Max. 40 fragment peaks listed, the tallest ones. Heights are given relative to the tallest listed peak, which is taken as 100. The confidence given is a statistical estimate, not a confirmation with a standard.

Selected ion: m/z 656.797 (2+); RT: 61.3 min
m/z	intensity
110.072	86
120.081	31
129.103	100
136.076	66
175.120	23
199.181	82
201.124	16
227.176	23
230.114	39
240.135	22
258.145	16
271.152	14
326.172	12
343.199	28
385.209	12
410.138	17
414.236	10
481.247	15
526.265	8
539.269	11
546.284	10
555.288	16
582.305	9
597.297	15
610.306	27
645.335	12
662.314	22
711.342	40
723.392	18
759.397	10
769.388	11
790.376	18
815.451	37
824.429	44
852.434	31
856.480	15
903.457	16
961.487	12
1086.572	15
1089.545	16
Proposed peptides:
1. DFM[+15.9949]IQGGDFTR[+10.0083] - 0.50
Annotation:
110.072	86	unknown
120.081	31	imm F
129.103	100	unknown
136.076	66	unknown
175.120	23	unknown
199.181	82	unknown
201.124	16	unknown
227.176	23	unknown
230.114	39	unknown
240.135	22	unknown
258.145	16	unknown
271.152	14	unknown
326.172	12	unknown
343.199	28	unknown
385.209	12	unknown
410.138	17	b3
414.236	10	unknown
481.247	15	unknown
526.265	8	unknown
539.269	11	unknown
546.284	10	unknown
555.288	16	unknown
582.305	9	unknown
597.297	15	unknown
610.306	27	unknown
645.335	12	unknown
662.314	22	y6
711.342	40	unknown
723.392	18	unknown
759.397	10	unknown
769.388	11	unknown
790.376	18	y7
815.451	37	unknown
824.429	44	unknown
852.434	31	unknown
856.480	15	unknown
903.457	16	y8
961.487	12	unknown
1086.572	15	unknown
1089.545	16	unknown

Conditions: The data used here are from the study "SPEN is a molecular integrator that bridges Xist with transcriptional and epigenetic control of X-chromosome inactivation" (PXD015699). Source species: Mus musculus. Protease used: trypsin. Recorded with HCD fragmentation (instrument: Q Exactive HF-X).